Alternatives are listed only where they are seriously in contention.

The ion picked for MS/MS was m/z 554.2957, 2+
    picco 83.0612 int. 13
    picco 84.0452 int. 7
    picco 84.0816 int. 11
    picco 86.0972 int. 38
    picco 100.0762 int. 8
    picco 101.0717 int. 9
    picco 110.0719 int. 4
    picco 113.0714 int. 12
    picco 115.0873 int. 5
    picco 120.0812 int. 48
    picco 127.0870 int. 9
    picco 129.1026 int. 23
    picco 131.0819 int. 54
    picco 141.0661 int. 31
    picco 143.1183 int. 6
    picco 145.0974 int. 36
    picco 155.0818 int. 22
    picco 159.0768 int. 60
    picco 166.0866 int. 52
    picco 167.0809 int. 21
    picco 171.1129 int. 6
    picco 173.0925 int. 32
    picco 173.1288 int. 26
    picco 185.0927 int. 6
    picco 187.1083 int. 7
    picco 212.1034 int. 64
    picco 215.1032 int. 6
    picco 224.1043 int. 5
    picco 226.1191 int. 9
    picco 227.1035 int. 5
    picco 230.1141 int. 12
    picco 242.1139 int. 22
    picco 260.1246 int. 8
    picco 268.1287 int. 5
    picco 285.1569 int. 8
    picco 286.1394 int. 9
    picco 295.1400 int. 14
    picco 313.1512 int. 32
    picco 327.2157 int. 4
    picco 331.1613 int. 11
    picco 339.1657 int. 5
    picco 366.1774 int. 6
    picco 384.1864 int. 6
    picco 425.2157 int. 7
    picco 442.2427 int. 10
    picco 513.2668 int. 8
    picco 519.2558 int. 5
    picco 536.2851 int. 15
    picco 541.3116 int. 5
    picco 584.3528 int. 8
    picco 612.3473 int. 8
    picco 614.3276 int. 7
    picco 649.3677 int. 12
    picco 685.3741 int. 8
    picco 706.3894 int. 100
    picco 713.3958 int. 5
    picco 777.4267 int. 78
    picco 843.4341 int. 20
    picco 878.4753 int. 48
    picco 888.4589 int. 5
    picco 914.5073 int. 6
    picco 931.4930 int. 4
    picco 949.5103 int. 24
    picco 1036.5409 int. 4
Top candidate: ASATAGLRDVF - firm
Intensity explained: 75%; Bonds covered: 9 of 10; Neutral mass: 1106.577 Da; Cleavage: one end was not made by the enzyme; Order not shown by the fragments: R8-D9
Assigned peaks:
706.39 → y6
777.43 → y7
212.10 → b3-H2O
159.08 → b2
131.08 → a2
166.09 → y1
878.48 → y8
120.08 → immonium F
86.10 → immonium L/I
145.10 → internal AT-CO
173.09 → internal AT
313.15 → b4-H2O
141.07 → b2-H2O
949.51 → y9
242.11 → internal SAT-H2O
155.08 → internal AT-H2O
843.43 → b9
536.29 → y4
649.37 → y5
230.11 → b3
331.16 → b4
442.24 → internal GLRD
260.12 → internal SAT
187.11 → internal DV-CO
384.19 → b5-H2O
143.12 → internal GL-CO
171.11 → internal GL
215.10 → internal DV
519.26 → y4-NH3
1036.54 → y10
931.49 → y9-H2O
327.22 → internal GLR

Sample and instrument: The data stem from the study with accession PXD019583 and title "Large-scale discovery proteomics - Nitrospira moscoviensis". Taxon: Nitrospira moscoviensis. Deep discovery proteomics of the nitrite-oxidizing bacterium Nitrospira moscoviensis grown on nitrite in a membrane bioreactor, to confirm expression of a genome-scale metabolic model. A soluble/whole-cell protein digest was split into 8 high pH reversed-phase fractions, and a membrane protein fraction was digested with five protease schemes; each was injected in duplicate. Experimental condition: strain: M-1; genome: NZ_CP011801.1; material: cells; medium: NOB mineral salts medium with nitrite; setting: membrane bioreactor, steady state; extract: membrane protein fraction (DDM solubilised). Enzymatic digestion was performed using chymotrypsin. The experiment used Q Exactive as its mass spectrometer.